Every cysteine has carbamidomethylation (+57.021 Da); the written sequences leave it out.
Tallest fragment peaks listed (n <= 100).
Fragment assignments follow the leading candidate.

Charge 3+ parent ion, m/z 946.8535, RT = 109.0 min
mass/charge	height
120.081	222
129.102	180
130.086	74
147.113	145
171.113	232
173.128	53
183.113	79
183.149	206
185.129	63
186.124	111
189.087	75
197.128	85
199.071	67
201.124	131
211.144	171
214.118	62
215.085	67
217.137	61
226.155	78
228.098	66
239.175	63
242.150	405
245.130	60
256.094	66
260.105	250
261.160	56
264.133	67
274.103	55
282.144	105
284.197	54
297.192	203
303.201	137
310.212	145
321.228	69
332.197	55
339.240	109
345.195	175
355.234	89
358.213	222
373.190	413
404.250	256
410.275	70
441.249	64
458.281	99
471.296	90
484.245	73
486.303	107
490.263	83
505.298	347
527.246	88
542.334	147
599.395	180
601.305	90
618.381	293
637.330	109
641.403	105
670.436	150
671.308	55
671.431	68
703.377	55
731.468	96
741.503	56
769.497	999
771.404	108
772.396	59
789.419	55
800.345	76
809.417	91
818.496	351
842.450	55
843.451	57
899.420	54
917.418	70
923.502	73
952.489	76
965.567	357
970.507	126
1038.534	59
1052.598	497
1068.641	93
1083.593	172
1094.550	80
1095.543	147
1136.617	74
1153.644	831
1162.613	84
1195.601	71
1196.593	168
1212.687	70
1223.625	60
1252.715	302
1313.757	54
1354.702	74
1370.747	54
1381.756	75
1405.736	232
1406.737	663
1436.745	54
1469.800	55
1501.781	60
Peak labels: imm(F) = 120.081, y1-H2O = 129.102, y1-NH3 = 130.086, y1 = 147.113, internal AV = 171.113, internal VT-CO = 173.128, internal VT-H2O = 183.113, internal PL-CO = 183.149, internal IA = 185.129, internal TS = 189.087, internal VP = 197.128, internal VT = 201.124, internal PL = 211.144, b2 = 226.155, internal GSE-H2O = 256.094, internal LF = 261.160, internal GSE = 274.103, internal IAV = 284.197, y3 = 303.201, b3-H2O = 321.228, internal FIA = 332.197, b3 = 339.240, internal PLF = 358.213, y4 = 404.250, internal PLFI = 471.296, b4 = 486.303, y5 = 505.298, internal PLFIA = 542.334, b5 = 599.395, y6 = 618.381, internal PLFIAV = 641.403, b6 = 670.436, y7 = 731.468, a7 = 741.503, b7 = 769.497, y8 = 818.496, y17 2+ = 842.450, b17 2+ = 843.451, y9 = 965.567, y10 = 1052.598, b10 = 1068.641, y11-NH3 = 1136.617, y11 = 1153.644, b12 = 1212.687, y12 = 1252.715, b13 = 1313.757, y13 = 1381.756
First choice: KPLFIAVPTTSGTGSEVTSFSIITTGVK
Estimated probability: 0.99
Could also be: -
Molecular formula: C129H212N30O41 | Calculated monoisotopic mass: 2837.5426 Da | Mass error: -1.4 ppm | Matched intensity: 58% | Cleavages seen: 22 of 27 | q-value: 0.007 | Observed mass: 2837.539 Da | Termini: one end was not made by the enzyme | Order not shown by the fragments: K1-P2, P8-T10, G14-S15, G26-V27

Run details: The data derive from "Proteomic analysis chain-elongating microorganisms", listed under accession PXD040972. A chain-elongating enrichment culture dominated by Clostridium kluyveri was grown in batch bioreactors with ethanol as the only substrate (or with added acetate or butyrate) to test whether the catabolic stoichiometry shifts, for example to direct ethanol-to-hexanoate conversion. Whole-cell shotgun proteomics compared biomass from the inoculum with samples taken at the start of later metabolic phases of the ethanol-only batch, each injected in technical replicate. Cleaved with trypsin. Mass spectrometer Q Exactive, fragmentation HCD.